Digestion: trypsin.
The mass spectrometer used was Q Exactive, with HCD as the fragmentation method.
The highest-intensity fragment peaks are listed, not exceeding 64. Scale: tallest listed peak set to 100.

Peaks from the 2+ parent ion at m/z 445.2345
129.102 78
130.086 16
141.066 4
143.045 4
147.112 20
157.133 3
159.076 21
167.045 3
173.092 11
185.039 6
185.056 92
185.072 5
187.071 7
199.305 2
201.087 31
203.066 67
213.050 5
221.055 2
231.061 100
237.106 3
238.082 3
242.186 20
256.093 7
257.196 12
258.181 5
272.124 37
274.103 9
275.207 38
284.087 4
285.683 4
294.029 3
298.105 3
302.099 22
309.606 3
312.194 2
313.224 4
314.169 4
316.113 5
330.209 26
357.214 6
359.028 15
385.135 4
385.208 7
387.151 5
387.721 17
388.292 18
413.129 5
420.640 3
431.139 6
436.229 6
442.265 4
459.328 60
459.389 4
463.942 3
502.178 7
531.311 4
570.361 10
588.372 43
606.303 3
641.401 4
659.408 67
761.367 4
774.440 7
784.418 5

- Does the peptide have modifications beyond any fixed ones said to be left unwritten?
  No modifications to list.

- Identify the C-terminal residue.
  K = lysine.

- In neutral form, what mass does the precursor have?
  888.454 Da, i.e. (m/z − 1.00728) × 2.

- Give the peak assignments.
  147.112,y1 +K
275.207,y2 +K
388.292,y3 +L
459.328,y4 +A
588.372,y5 +E
659.408,y6 +A
330.209,y6++
774.440,y7 +D
387.721,y7++
231.061,b2 +DD
302.099,b3 +A
431.139,b4 +E
502.178,b5 +A
129.102,y1-H2O
130.086,y1-NH3
257.196,y2-H2O
258.181,y2-NH3
570.361,y5-H2O
285.683,y5-H2O++
641.401,y6-H2O
213.050,b2-H2O
284.087,b3-H2O
413.129,b4-H2O
203.066,a2
274.103,a3
436.229,precursor-H2O++
159.076,internal-DA-CO
173.092,internal-AE-CO
187.071,internal-DA
201.087,internal-AE
242.186,internal-LK
272.124,internal-AEA
298.105,internal-DAE-H2O
313.224,internal-ALK
314.169,internal-EAL
316.113,internal-DAE
385.208,internal-AEAL
387.151,internal-DAEA
442.265,internal-EALK

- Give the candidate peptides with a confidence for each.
  #1 DDAEALKK: 99%

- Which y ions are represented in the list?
  y1, y2, y3, y4, y5, y6 and y7.

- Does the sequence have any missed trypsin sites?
  1: after K7.

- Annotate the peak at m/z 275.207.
  m/z 275.207 = y2; the last 2 residues (KK), charge 1+.